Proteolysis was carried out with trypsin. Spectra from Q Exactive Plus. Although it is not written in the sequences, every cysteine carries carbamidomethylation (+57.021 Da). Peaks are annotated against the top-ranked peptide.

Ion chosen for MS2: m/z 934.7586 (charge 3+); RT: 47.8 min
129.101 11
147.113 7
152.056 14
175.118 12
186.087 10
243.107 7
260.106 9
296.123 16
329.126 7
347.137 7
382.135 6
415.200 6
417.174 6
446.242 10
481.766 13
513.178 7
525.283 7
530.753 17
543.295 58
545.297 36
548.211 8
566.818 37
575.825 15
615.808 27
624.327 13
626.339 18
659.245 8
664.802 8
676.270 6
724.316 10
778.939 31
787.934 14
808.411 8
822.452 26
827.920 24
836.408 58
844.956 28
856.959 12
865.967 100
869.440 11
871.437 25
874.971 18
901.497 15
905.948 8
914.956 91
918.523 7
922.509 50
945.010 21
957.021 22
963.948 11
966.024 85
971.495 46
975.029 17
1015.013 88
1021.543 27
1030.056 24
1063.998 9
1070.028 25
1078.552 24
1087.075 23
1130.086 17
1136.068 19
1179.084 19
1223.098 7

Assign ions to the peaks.
175.118 -> y1 | 724.316 -> y5 | 664.802 -> y10^2 | 963.948 -> y16^2 | 1063.998 -> y18^2 | 260.106 -> b3 | 347.137 -> b4 | 548.211 -> b6 | 676.270 -> b7 | 626.339 -> y5-98 | 530.753 -> y8-98^2 | 615.808 -> y10-98^2 | 827.920 -> y14-98^2 | 871.437 -> y15-98^2 | 914.956 -> y16-98^2 | 971.495 -> y17-98^2 | 1015.013 -> y18-98^2 | 1136.068 -> y20-98^2 | 1223.098 -> y22-98^2 | 329.126 -> b4-18 | 659.245 -> b7-17 | 417.174 -> internal SSNQ

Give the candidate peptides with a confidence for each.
{"AGMSSNQSISSPVLDAVPRT[Phospho]PS[Phospho]RER": "probable, 85%", "AGMSSNQSISS[Phospho]PVLDAVPRTPS[Phospho]RER": "outside chance, 10%"}
These differ only in where the modification sits.

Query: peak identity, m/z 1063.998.
At m/z 1063.998: y18^2, corresponding to the last 18 residues (SISSPVLDAVPRTPSRER), charge 2+.

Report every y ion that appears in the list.
y1, y5, y10, y16 and y18.

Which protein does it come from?
Serine/arginine repetitive matrix protein 2 (SRRM2, Q9UQ35), residues 1394 to 1418.